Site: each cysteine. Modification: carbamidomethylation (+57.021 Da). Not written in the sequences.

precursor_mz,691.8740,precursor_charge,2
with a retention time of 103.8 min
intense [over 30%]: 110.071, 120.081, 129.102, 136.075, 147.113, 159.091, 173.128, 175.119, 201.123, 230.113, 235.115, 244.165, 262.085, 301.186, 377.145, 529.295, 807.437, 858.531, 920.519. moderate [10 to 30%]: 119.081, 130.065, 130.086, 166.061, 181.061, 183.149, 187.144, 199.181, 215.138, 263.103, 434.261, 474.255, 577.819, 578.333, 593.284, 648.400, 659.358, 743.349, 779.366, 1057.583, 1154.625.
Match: EVPHLTVADFVR
ID confidence: high, 90%
Not ruled out: n/a
Mods: none | Elemental formula: C63H99N17O18 | Error: -1.4 ppm | Explained intensity: 35% | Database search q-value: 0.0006 | Protein: Inactive tyrosine-protein kinase PEAK1 (Peak1, Q69Z38) | Residues: 1454-1465 | Neutral mass: 1381.733 Da | Order not shown by the fragments: E1-V2, T6-V11
Matched peaks:
110.071,H immonium
120.081,F immonium
175.119,y1
201.123,a2
529.295,y9++
577.819,y10++
659.358,b6-H2O
807.437,y7
920.519,y8
1057.583,y9
1154.625,y10

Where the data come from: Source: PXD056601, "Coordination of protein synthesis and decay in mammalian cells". The sample was sourced from Mus musculus. enzyme=trypsin. The measurements used Orbitrap Exploris 480 as the mass spectrometer and HCD for fragmentation.